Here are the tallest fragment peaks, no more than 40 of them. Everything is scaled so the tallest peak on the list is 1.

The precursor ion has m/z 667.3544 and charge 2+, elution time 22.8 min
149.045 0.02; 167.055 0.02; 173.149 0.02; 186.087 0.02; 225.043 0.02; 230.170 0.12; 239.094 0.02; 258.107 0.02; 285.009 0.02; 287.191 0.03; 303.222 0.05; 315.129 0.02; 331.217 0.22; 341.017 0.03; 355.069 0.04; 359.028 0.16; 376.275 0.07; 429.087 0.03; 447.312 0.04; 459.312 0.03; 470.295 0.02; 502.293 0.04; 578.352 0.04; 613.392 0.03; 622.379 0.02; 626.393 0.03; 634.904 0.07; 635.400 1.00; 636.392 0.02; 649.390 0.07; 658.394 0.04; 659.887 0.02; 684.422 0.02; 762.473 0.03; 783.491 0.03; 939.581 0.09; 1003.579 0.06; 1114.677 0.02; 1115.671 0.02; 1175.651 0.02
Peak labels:
| m/z | ion |
|---|---|
| 376.28 | y1 +K[TMT6plex] |
| 447.31 | y2 +A |
| 578.35 | y3 +M |
| 649.39 | y4 +A |
| 762.47 | y5 +I |
| 186.09 | b2 +NA |
| 315.13 | b3 +E |
| 230.17 | tag ion |
Candidate: NAEQEIAMAK[TMT6plex]
Reliability: 90%
Other possibilities: n/a
Mods: a TMT 6/10/11-plex tag on K10 | Formula: C53[13C]4H97N14[15N]O19S | Monoisotopic mass: 1332.6910 Da | Share of listed intensity explained: 15% | Protein match: Guanylate kinase (gmk, A0A6P1ZA89) | Protein positions: 152-161 | Stretches of unproven order: N1-A2, Q4-E5

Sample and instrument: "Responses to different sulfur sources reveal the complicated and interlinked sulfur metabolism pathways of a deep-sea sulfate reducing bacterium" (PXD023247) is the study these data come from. organism=Oceanidesulfovibrio marinus. The sample: run type: fraction series; strain: CS1; material: cells. Digestion enzyme: trypsin. Instrument: Q Exactive Plus (fragmentation by HCD).